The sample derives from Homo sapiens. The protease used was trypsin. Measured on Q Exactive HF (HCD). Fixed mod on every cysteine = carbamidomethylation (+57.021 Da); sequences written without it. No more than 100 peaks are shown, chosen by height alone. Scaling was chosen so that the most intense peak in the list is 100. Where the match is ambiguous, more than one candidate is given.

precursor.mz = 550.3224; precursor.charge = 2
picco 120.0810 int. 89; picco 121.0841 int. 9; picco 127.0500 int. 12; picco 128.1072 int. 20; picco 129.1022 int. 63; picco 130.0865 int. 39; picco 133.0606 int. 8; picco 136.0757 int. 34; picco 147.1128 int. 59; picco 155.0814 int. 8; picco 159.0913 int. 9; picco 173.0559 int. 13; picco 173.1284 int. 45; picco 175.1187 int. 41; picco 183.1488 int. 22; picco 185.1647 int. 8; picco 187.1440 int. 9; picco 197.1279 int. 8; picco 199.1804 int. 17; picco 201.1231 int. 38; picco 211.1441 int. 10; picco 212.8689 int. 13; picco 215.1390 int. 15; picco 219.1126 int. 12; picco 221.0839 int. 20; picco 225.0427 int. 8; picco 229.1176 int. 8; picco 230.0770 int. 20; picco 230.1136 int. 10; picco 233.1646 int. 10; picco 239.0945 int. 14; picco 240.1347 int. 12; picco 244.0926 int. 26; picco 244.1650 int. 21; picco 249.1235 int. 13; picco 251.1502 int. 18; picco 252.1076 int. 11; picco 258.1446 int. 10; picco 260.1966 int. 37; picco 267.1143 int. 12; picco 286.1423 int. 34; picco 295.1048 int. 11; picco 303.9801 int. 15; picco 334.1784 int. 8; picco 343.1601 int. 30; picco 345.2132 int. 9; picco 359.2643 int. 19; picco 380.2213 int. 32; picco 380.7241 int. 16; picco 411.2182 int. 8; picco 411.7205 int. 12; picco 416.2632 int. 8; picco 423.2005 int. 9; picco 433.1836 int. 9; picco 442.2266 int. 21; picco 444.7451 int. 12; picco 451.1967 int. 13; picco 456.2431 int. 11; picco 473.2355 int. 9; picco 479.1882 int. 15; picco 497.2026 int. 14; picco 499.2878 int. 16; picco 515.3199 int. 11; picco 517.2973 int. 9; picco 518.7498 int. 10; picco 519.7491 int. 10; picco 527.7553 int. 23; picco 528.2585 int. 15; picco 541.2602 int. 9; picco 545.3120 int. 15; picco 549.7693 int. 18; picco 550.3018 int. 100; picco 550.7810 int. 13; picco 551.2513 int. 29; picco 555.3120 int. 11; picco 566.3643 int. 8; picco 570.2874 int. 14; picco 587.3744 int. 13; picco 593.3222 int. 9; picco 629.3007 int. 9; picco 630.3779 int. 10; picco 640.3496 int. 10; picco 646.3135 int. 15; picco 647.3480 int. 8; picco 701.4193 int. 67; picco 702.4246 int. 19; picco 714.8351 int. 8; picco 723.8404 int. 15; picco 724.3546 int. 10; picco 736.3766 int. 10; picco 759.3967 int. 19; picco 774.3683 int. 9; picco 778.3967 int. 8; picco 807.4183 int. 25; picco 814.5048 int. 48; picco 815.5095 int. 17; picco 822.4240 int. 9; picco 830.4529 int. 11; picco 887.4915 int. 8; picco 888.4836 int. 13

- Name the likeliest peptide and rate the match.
  GDIINEVVLK
P(correct): 0.99

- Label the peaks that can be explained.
  701.4193: y6; 129.1022: y1-H2O; 147.1128: y1; 814.5048: y7; 130.0865: y1-NH3; 260.1966: y2; 286.1423: b3; 442.2266: internal-NEVV; 702.4246: y6 isotope; 359.2643: y3; 815.5095: y7 isotope; 173.0559: b2; 587.3744: y5; 258.1446: a3; 724.3546: b7-NH3
Probable second peptide in the scan: DNLLDDLQR, 2+, precursor 551.28. Ions: 175.1187: y1; 230.0770: b2; 343.1601: b3; 416.2632: y3; 456.2431: b4; 646.3135: y5; 759.3967: y6